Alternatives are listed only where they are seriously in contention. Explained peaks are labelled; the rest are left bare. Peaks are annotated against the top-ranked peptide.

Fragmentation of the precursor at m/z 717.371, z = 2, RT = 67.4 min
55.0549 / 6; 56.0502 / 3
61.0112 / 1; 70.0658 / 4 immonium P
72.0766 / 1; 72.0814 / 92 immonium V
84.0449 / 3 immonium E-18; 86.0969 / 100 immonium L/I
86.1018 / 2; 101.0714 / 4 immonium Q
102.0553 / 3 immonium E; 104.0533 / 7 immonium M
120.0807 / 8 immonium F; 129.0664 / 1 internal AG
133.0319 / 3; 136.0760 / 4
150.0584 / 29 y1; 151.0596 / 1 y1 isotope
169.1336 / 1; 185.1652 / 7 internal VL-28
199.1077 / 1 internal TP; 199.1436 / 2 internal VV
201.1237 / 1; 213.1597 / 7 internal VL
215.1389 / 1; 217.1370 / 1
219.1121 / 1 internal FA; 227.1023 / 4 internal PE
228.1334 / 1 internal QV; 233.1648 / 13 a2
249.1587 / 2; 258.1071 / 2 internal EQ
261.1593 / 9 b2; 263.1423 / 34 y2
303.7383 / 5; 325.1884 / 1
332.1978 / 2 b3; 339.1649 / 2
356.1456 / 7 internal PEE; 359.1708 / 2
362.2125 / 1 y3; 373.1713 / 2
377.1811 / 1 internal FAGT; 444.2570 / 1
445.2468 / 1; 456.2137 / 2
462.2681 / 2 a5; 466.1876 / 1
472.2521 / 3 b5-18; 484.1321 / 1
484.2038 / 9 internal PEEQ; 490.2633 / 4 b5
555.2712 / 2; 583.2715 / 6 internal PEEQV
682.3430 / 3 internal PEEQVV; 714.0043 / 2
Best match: LFAGTPEEQVVLM
Confidence in the match: 0.99
Lower-ranked matches: none
Mods: none
Chemical formula: C65H104N14O20S
Calculated monoisotopic mass: 1432.7272 Da
Explained intensity: 89%
Taxon: Fructobacillus tropaeoli
Precursor neutral mass: 1432.727 Da
Cleavage: one end was not made by the enzyme

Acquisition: Source species: Fructobacillus tropaeoli. Enzyme: trypsin. Fragment spectra were generated by HCD and measured on Q Exactive HF.